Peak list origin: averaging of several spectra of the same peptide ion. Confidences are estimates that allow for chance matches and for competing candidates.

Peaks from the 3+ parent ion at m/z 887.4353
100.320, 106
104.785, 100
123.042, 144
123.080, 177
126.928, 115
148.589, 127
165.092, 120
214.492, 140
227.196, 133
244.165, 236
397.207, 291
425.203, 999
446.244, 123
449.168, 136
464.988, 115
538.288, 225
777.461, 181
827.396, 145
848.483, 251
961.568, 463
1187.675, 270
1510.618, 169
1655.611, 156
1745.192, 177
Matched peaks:
* 244.165 = y2
* 777.461 = y7
* 848.483 = y8
* 961.568 = y9
* 425.203 = b4
* 538.288 = b5
* 397.207 = a4
Best match: Q[Gln->pyro-Glu]VDVLGEWAGDADC[Carbamidomethyl]TVIAYASVLPK, probability 0.90
Elemental formula: C119H182N28O39S
Matched intensity: 52%
Bond coverage: 6 of 24
Source protein: Ubiquinone biosynthesis accessory factor UbiJ (ubiJ, P0ADP7)
Organism: Escherichia coli

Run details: The sample analysed here came from Escherichia coli. Spectra were acquired by HCD fragmentation.